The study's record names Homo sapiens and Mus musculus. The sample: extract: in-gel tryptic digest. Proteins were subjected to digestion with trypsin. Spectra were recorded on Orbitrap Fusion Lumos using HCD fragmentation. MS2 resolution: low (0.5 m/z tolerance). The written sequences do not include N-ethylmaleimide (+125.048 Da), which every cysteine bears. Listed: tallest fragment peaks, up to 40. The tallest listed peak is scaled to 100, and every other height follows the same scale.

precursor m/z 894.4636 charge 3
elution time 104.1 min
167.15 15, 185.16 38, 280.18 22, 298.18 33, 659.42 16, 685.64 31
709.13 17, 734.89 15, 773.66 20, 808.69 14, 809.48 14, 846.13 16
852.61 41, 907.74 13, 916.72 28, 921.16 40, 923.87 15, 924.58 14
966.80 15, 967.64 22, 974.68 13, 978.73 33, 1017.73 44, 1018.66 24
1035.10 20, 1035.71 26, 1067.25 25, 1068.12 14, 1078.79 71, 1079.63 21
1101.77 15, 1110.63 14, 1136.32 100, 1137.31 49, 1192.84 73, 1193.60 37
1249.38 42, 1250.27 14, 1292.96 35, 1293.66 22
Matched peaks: 685.64 [y11++], 921.16 [y15++], 978.73 [y16++], 1035.10 [y17++], 1078.79 [y18++], 1136.32 [y19++], 1192.84 [y20++], 1249.38 [y21++], 1292.96 [y22++], 185.16 [b2], 298.18 [b3], 167.15 [b2-H2O], 280.18 [b3-H2O], 1017.73 [b18-H2O++]
Suggested sequence: PSILDSLDLNEDEREVLINNINR (confidence 0.90)
Matched intensity: 53%
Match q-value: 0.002
Precursor neutral mass: 2680.369 Da
Termini: one end was not made by the enzyme
Residues whose order the peaks leave open: L9-D12, E13-R23